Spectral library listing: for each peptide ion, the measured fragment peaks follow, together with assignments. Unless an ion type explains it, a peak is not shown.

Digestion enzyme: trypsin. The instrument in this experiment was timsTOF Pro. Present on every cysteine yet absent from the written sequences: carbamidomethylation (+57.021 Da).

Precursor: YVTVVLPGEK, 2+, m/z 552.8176
276.154 = 0.062 = y2, 284.123 = 0.068 = internal-PGE, 300.192 = 0.045 = internal-VTV, 315.165 = 0.039 = y3-H2O,
333.174 = 0.039 = y3, 346.174 = 0.044 = b3-H2O, 364.188 = 0.030 = b3, 412.214 = 0.074 = y4-H2O,
430.228 = 1.000 = y4, 525.302 = 0.076 = y5-H2O, 543.312 = 0.275 = y5, 642.383 = 0.202 = y6,
741.445 = 0.091 = y7, 842.499 = 0.113 = y8, 843.499 = 0.116 = y8 13C, 923.569 = 0.037 = y9-H2O
Match confidence: 0.99

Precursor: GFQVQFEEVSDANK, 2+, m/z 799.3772
333.152 = 0.890 = b3, 437.202 = 0.229 = y8-H2O(2+), 534.246 = 0.596 = y5, 574.757 = 0.272 = y10-H2O(2+),
624.283 = 0.400 = y11-H2O(2+), 624.777 = 0.211 = y11-NH3(2+), 633.320 = 0.538 = y6, 688.830 = 0.303 = y12-NH3(2+),
745.321 = 0.291 = y7-NH3, 762.359 = 0.318 = y7, 891.409 = 0.449 = y8, 1038.477 = 1.000 = y9,
1166.520 = 0.446 = y10
Match confidence: 0.99